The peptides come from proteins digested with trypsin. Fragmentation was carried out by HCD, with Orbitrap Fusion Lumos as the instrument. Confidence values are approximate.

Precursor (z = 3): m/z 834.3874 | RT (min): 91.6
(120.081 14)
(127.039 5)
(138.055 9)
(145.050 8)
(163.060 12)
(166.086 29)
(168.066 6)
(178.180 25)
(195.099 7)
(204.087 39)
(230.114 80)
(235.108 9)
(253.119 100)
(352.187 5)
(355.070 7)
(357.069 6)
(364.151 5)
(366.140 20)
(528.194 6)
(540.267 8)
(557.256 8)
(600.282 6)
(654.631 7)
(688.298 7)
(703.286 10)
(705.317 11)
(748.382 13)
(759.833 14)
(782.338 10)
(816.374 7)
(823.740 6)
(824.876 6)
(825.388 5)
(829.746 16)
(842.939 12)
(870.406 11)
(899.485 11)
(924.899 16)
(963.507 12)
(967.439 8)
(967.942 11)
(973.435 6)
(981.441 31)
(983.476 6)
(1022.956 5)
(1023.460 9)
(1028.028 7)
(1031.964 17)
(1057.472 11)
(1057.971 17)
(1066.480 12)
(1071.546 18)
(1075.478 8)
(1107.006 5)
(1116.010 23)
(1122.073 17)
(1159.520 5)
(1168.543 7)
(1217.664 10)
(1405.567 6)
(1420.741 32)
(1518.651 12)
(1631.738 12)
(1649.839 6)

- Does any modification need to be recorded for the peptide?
  Yes, carbamidomethylation on C15.

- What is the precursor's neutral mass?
  A neutral mass of 2500.140 Da follows from (m/z − 1.00728) × 3.

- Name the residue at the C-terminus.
  Phenylalanine, written F.

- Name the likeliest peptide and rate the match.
    ADQELMTYSHDNIIC[Carbamidomethyl]GITSVSF (prob. 0.99)

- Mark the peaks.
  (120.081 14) F immonium
(127.039 5) unknown
(138.055 9) unknown
(145.050 8) unknown
(163.060 12) unknown
(166.086 29) y1
(168.066 6) unknown
(178.180 25) unknown
(195.099 7) unknown
(204.087 39) unknown
(230.114 80) unknown
(235.108 9) y2-H2O
(253.119 100) y2
(352.187 5) y3
(355.070 7) unknown
(357.069 6) unknown
(364.151 5) unknown
(366.140 20) unknown
(528.194 6) unknown
(540.267 8) y5
(557.256 8) b5
(600.282 6) unknown
(654.631 7) unknown
(688.298 7) b6
(703.286 10) b12(2+)
(705.317 11) unknown
(748.382 13) unknown
(759.833 14) b13(2+)
(782.338 10) unknown
(816.374 7) b14(2+)
(823.740 6) unknown
(824.876 6) unknown
(825.388 5) unknown
(829.746 16) unknown
(842.939 12) unknown
(870.406 11) y8
(899.485 11) unknown
(924.899 16) b16(2+)
(963.507 12) unknown
(967.439 8) unknown
(967.942 11) unknown
(973.435 6) unknown
(981.441 31) b17(2+)
(983.476 6) unknown
(1022.956 5) b18-H2O(2+)
(1023.460 9) b18-NH3(2+)
(1028.028 7) unknown
(1031.964 17) b18(2+)
(1057.472 11) unknown
(1057.971 17) unknown
(1066.480 12) b19-H2O(2+)
(1071.546 18) unknown
(1075.478 8) b19(2+)
(1107.006 5) unknown
(1116.010 23) b20-H2O(2+)
(1122.073 17) unknown
(1159.520 5) b21-H2O(2+)
(1168.543 7) b21(2+)
(1217.664 10) unknown
(1405.567 6) b12
(1420.741 32) unknown
(1518.651 12) b13
(1631.738 12) b14
(1649.839 6) unknown

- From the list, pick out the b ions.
  b5, b6, b12, b13, b14, b16, b17, b18, b19 and b21.

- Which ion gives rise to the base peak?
  Ion: y2. m/z: 253.119. Corresponds to the last 2 residues (SF), charge 1+.